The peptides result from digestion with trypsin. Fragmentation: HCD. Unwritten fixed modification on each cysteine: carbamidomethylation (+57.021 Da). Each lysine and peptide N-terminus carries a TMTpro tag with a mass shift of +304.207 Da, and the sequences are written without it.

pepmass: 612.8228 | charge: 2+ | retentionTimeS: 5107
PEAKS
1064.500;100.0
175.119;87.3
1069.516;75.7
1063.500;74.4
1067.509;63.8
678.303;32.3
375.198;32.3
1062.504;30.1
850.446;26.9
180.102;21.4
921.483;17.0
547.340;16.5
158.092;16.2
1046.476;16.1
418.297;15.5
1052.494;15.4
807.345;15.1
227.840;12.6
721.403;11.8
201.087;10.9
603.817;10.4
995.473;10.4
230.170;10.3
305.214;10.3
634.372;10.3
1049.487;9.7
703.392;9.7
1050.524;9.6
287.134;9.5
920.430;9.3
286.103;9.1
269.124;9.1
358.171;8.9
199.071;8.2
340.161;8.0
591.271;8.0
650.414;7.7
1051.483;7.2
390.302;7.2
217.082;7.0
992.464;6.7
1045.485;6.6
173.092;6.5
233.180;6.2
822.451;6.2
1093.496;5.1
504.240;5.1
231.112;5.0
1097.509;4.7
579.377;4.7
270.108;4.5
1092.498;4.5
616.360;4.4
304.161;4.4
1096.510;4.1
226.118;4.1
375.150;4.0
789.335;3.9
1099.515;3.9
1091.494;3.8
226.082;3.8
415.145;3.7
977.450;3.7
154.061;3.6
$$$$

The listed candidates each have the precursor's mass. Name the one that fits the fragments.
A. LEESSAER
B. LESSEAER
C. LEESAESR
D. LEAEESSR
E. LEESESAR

Answer: B
b and y ions matched to peaks: 10 for A, 14 for B, 6 for C, 6 for D and 6 for E.

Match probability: 99%
Labelled peaks:
- 158.09: y1-NH3
- 175.12: y1
- 287.13: y2-NH3
- 304.16: y2
- 305.21: cleaved tag
- 358.17: y3-NH3
- 375.15: int SSEA
- 375.20: y3
- 390.30: a1
- 418.30: b1
- 504.24: y4
- 547.34: b2
- 591.27: y5
- 603.82: precursor-H2O++
- 616.36: b3-H2O
- 634.37: b3
- 678.30: y6
- 703.39: b4-H2O
- 721.40: b4
- 789.34: y7-H2O
- 807.35: y7
- 822.45: a5
- 850.45: b5
- 921.48: b6
- 1050.52: b7